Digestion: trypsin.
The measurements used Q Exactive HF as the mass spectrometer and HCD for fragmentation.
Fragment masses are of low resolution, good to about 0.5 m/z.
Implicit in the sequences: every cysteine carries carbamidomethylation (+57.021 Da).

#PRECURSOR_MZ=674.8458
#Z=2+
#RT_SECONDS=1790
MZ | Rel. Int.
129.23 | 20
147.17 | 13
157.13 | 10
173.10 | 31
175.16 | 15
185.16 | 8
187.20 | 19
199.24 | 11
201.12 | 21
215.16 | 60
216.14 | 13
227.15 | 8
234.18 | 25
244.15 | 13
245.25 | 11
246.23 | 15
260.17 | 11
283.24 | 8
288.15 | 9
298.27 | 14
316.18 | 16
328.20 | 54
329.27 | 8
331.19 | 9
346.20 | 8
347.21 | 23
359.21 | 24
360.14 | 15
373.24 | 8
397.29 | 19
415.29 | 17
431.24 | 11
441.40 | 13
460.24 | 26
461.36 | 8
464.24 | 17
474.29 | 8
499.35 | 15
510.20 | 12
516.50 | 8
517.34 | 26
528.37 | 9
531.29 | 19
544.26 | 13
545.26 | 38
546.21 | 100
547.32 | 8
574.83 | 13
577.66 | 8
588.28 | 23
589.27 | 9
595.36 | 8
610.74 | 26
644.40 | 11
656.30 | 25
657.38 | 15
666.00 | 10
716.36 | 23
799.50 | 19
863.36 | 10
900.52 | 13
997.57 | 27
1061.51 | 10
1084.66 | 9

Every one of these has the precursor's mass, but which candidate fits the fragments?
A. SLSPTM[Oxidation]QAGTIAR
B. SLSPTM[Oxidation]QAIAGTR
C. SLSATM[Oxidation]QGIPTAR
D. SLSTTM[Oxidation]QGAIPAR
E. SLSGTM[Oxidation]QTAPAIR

Pick A, SLSPTM[Oxidation]QAGTIAR. Matched b and y ions by option: 13 for A, 10 for B, 10 for C, 7 for D and 7 for E.

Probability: 0.99
Interpreted peaks:
157.13	y1-18
173.10	a2
175.16	y1
201.12	b2
246.23	y2
260.17	a3
288.15	b3
359.21	y3
460.24	y4
461.36	y4+i
517.34	y5
531.29	y10^2
574.83	y11^2
588.28	y6
589.27	y6+i
666.00	parent-18^2
716.36	y7
863.36	y8
1061.51	y10